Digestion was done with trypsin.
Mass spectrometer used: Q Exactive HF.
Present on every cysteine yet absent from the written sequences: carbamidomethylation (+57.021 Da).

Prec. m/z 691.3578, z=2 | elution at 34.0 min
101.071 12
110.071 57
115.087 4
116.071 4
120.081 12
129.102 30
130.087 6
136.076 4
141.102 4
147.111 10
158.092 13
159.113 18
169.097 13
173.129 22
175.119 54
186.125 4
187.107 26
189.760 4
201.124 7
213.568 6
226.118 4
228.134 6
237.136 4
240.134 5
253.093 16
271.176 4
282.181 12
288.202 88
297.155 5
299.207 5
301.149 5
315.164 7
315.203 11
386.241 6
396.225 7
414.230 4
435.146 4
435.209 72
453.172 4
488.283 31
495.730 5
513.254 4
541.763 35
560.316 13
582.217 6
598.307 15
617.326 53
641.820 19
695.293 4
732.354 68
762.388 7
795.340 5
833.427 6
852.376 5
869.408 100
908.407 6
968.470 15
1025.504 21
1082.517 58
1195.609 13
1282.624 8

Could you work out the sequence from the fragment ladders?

Given a precursor m/z of 691.3578 and a charge of 2+, the neutral mass equals 1380.701 Da.

For the y series, read from the C-terminus and start from water plus a proton (19.018):
y1 175.119: +156.101 = R
y2 288.202: +113.083 = L/I
y4 488.283: +200.081 = a gap that could be A + E
y5 617.326: +129.043 = E
y6 732.354: +115.028 = D
y7 869.408: +137.054 = H
y8 968.470: +99.062 = V
y9 1025.504: +57.034 = G
y10 1082.517: +57.013 = G
y11 1195.609: +113.092 = L/I
y12 1282.624: +87.015 = S
Between the last y ion and the whole peptide (MH+): 99.08 = V

Starting from a proton (1.007), the b series reads from the N-terminus:
b2 187.107: +186.100 = a gap that could be S + V
b(n) 414.230: +227.123 = a gap that could be A + R, or L/I + N, or Q + V

So far the sequence reads VSLGGVHDE[gap 200.081]LR, with masses in place of the unread parts. L = Leu or Ile.

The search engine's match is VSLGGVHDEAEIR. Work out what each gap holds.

- AE: calculated 200.080, observed 200.081
The whole peptide comes to 1380.700 Da, against 1380.701 measured.

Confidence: confident
Assignments:
y7	869.408
y2	288.202
y7++	435.209
y6	732.354
y10	1082.517
imm. H	110.071
y1	175.119
y5	617.326
y10++	541.763
y4	488.283
b2	187.107
int. SL-CO	173.129
y9	1025.504
y12++	641.820
a2	159.113
int. HD	253.093
y11++	598.307
y8	968.470
y1-NH3	158.092
y11	1195.609
b2-H2O	169.097
b3-H2O	282.181
y12	1282.624
int. SLGG	315.164
int. SL	201.124
b5-H2O	396.225
a5	386.241
int. LGG	228.134
y7-NH3	852.376
int. VH	237.136
y9++	513.254
b5	414.230
int. HDEA	453.172
y2-NH3	271.176